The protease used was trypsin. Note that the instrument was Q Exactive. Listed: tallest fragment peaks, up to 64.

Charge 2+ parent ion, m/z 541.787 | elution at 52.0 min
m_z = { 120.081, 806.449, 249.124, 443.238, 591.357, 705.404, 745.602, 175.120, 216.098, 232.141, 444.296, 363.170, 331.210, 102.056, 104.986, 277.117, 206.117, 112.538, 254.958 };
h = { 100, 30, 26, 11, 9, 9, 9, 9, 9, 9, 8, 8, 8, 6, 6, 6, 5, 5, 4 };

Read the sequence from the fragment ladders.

The neutral mass calculated from the precursor m/z 541.787 and charge 2+ is 1081.559 Da.

y series from the C-terminal end, starting value H2O + H+ (19.018):
y1 175.120: +156.102 = R
y2 232.141: +57.021 = G
y3 331.210: +99.069 = V
y4 444.296: +113.086 = L/I
y5 591.357: +147.061 = F
y6 705.404: +114.047 = N
y7 806.449: +101.045 = T
MH+ minus the last y ion: 276.12 = tentatively E + F, order unknown

Combined: [276.12 Da]TNFLVGR. These steps give only the mass of each gap. Leu and Ile weigh the same, so both are written L.

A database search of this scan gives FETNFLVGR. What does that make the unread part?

Gap 276.12 -> FE (276.111)
Its calculated mass is 1081.556 Da, and the precursor gives 1081.559.

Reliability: 99%
Peak assignments:
y1 175.120
y2 232.141
y3 331.210
y4 444.296
y5 591.357
y6 705.404
y7 806.449
b2 277.117
a2 249.124
int. TN 216.098
int. TNF 363.170
Imm-E 102.056
Imm-F 120.081